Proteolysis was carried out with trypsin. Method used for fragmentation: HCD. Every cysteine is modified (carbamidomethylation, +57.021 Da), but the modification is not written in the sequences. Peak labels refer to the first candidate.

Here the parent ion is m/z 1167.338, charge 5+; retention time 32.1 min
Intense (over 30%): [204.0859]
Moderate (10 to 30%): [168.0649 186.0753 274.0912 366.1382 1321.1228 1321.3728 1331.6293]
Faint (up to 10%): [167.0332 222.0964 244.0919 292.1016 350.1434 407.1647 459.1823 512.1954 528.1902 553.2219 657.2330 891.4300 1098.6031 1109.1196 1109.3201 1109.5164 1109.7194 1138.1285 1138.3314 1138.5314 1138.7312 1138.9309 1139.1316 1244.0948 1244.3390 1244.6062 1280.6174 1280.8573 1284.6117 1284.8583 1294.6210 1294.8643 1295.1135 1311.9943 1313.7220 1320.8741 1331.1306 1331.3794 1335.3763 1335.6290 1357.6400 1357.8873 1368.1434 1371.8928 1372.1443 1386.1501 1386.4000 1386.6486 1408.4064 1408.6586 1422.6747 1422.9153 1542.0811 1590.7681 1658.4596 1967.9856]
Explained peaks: no assignments
Suggested sequence: none found